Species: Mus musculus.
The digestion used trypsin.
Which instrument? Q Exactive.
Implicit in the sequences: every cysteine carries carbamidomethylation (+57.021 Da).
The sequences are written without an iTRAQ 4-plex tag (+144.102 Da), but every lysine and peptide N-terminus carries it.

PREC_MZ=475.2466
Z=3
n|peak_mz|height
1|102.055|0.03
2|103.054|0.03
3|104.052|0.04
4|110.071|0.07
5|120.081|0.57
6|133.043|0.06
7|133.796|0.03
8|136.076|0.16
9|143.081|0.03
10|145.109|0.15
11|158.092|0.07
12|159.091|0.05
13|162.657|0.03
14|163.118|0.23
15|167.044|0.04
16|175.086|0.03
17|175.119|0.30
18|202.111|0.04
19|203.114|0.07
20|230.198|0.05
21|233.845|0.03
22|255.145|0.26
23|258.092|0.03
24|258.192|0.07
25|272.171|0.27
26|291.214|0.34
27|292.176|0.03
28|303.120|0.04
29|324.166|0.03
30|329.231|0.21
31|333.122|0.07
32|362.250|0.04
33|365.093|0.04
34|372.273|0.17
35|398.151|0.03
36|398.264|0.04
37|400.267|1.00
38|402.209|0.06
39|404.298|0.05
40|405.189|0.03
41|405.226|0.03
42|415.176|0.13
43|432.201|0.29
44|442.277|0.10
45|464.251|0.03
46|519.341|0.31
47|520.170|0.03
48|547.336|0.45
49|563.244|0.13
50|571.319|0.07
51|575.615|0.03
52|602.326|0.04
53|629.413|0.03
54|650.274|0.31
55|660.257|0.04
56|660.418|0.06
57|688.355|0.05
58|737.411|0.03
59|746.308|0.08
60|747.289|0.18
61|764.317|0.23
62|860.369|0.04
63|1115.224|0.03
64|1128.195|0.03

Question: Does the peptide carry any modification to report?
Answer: No.

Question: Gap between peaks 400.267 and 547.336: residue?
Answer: Taking the difference yields 147.069, in agreement with phenylalanine (F), residue mass 147.068.

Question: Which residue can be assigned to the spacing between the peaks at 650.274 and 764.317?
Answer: The separation is 114.043, consistent with asparagine (N) at residue mass 114.043.

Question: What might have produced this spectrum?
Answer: LAAFLNSMCPR (very strong)

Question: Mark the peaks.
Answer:
104.052  imm M
120.081  imm F
133.043  imm C(cam)
143.081  int AA
145.109  tag ion
158.092  y1-NH3
175.119  y1
230.198  a1
255.145  y2-NH3
258.092  int CP
258.192  b1
272.171  y2
329.231  b2
333.122  int NSM
372.273  a3
400.267  b3
415.176  y3-NH3
432.201  y3
519.341  a4
547.336  b4
563.244  y4
650.274  y5
660.418  b5
746.308  y6-H2O
747.289  y6-NH3
764.317  y6
860.369  y7-NH3

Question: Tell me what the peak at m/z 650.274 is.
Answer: m/z: 650.274 | Ion: y5 | Description: the last 5 residues (SMCPR), charge 1+

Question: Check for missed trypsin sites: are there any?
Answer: It has none.

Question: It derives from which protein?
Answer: Fatty-acid amide hydrolase 1 (Faah, O08914), residues 429 to 439.

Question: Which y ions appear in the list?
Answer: y1, y2, y3, y4, y5 and y6.